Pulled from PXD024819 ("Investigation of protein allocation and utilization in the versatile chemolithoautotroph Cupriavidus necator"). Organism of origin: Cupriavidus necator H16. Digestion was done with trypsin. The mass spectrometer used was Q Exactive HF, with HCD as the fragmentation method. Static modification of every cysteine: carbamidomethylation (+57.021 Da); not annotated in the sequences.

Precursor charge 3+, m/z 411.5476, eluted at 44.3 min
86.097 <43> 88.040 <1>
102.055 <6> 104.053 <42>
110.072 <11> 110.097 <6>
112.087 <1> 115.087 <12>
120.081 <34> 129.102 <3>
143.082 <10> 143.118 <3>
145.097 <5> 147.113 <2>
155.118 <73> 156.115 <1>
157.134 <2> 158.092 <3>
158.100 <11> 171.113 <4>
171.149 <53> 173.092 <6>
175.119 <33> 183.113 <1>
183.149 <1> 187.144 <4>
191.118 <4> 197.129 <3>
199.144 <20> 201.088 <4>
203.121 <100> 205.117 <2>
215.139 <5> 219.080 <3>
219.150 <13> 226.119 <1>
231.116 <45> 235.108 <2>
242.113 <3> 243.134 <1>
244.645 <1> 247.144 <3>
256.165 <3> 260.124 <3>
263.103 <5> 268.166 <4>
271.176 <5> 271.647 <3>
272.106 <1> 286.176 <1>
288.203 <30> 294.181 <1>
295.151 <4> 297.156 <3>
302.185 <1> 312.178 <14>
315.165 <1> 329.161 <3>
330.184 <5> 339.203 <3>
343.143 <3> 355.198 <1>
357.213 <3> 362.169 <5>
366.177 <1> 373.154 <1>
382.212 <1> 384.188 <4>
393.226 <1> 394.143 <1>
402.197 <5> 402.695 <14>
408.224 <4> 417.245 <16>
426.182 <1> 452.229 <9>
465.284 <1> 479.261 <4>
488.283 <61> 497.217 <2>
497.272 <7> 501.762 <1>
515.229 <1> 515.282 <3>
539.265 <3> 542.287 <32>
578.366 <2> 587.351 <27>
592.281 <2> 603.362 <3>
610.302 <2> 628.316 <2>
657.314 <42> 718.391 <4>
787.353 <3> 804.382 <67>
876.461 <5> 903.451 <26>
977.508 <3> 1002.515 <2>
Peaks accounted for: 88.040: Imm-D, 104.053: Imm-M, 110.072: Imm-H, 112.087: Imm-R-NH3, 120.081: Imm-F, 158.092: y1-NH3, 171.149: internal VV-CO, 175.119: y1, 199.144: internal VV, 203.121: a2, 219.150: internal VF-CO, 231.116: b2, 235.108: internal FD-CO, 247.144: internal VF, 263.103: internal FD, 271.647: y4^2, 295.151: y2-NH3, 312.178: y2, 329.161: y5^2, 330.184: b3, 362.169: internal VFD, 394.143: internal FDM, 402.695: y6^2, 452.229: y7^2, 501.762: y8^2, 542.287: y4, 657.314: y5, 787.353: y6-NH3, 804.382: y6, 903.451: y7, 1002.515: y8
Top candidate: VMVVFDMVHR 0.99
Modifications: none | Formula: C55H89N15O13S2 | Precursor mass error: +0.3 ppm | Matched intensity: 57% | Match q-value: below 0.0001 | Species: Cupriavidus necator | Precursor neutral mass: 1231.621 Da
Probably mixed in: AAITASMVAELR [z=3] - 143.082: b2, 256.165: b3, 288.203: y2, 357.213: b4, 417.245: y3, 488.283: y4, 515.282: b6, 587.351: y5, 718.391: y6, 876.461: y8, 977.508: y9